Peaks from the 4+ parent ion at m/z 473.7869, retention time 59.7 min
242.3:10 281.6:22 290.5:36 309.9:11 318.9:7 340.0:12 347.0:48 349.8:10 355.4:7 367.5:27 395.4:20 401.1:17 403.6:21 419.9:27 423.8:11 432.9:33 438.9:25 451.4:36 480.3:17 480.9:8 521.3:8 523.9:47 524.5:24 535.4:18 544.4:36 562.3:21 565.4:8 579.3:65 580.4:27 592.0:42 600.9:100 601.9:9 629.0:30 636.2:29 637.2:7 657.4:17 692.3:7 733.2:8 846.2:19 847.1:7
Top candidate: (itraq8)-TDDPLLQLLQK(itraq8) [almost certain]
Theoretical neutral mass: 1891.1240 Da
Mass error: -2.9 ppm
Backbone bonds with an ion: 9 of 10
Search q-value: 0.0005
Protein: m7GpppX diphosphatase (Dcps, Q8K4F7)
Neutral mass: 1891.118 Da
Order not shown by the fragments: T1-D2
Marked peaks:
242.3 10 n/a
281.6 22 n/a
290.5 36 y2(2+)
309.9 11 n/a
318.9 7 b3(2+)
340.0 12 n/a
347.0 48 y3(2+)
349.8 10 n/a
355.4 7 n/a
367.5 27 n/a
395.4 20 n/a
401.1 17 n/a
403.6 21 n/a
419.9 27 n/a
423.8 11 b5(2+)
432.9 33 n/a
438.9 25 n/a
451.4 36 y1
480.3 17 b6(2+)
480.9 8 n/a
521.3 8 b2
523.9 47 y6(2+)
524.5 24 n/a
535.4 18 b7-H2O(2+)
544.4 36 b7(2+)
562.3 21 y2-NH3
565.4 8 n/a
579.3 65 y2
580.4 27 n/a
592.0 42 b8-H2O(2+)
600.9 100 b8(2+)
601.9 9 n/a
629.0 30 y8(2+)
636.2 29 b3
637.2 7 b3 iso1
657.4 17 b9(2+)
692.3 7 y3
733.2 8 b4
846.2 19 n/a
847.1 7 n/a

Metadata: Source species: Rattus rattus. Sample details: material: INS-1E insulinoma cells; strain: INS-1E. The proteins had been digested by trypsin. Precursors were fragmented using CID; instrument: LTQ Orbitrap Velos. Fragment masses are of low resolution, good to about 0.5 m/z.